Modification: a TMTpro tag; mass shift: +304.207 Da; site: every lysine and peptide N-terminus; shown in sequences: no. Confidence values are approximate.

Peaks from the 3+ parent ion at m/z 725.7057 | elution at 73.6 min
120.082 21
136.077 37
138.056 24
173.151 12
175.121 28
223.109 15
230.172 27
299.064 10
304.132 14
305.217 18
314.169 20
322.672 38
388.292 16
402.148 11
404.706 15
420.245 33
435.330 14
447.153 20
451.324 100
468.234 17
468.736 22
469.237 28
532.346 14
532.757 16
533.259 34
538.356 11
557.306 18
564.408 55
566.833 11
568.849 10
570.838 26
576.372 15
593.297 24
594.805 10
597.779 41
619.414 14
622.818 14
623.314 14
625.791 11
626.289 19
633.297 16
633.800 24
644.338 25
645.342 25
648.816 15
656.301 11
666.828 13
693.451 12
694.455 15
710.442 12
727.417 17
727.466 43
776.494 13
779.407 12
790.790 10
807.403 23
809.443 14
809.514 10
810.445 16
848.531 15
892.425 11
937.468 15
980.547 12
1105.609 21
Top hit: DHSYQEEAAM[Oxidation]ELK (prob. 0.99)
Monoisotopic mass: 2174.0811 Da
Precursor error: +6.5 ppm
Share of listed intensity explained: 32%
Backbone bonds with an ion: 9 of 12
Measured neutral mass: 2174.095 Da
Fragment annotation:
ion	m/z
y(1)	451.324
y(2)	564.408
b(3)(2+)	322.672
imm. Y	136.077
b(1)	420.245
b(3)	644.338
b(4)	807.403
tag ion	305.217
b(2)	557.306
b(5)(2+)	468.234
b(6)(2+)	532.757
y(4)-CH4SO	776.494
y(3)	693.451
a(4)	779.407

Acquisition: Source species: Mus musculus. Proteins were subjected to digestion with trypsin. The fragmentation method was HCD, and the measurements were made on Orbitrap Exploris 480.